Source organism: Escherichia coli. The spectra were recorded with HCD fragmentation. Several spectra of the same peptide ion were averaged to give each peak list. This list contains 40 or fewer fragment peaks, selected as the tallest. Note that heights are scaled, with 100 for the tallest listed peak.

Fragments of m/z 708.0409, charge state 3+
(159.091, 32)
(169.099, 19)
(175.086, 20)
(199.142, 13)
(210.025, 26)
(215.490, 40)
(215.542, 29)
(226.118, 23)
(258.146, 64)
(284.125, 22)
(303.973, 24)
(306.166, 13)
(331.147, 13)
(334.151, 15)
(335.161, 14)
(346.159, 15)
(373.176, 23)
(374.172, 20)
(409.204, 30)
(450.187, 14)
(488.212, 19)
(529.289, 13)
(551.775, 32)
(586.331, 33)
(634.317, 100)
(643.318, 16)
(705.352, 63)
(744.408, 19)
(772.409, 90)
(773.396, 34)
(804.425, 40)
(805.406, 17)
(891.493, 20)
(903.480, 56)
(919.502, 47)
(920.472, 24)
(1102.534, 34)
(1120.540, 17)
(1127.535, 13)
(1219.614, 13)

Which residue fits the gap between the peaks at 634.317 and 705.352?
Between the peaks lies a gap of 71.035, matching alanine (A), for which the residue mass is 71.037.

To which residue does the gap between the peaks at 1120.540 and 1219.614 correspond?
That is a gap of 99.074, so it matches valine (V) (residue mass 99.068).

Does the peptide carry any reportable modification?
No, nothing to report.

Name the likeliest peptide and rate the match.
1. RLSATGWFNSVVVAPQFDK (99%)

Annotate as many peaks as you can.
mz,ion
159.091,Imm-W
169.099,AP internal
199.142,VV internal
226.118,PQ internal
334.151,WF internal
409.204,y3
488.212,PQFD internal
529.289,b5
551.775,b10-18^2
586.331,b6
634.317,y5
705.352,y6
744.408,a7
772.409,b7
804.425,y7
903.480,y8
919.502,b8
1102.534,b10-18
1120.540,b10
1219.614,b11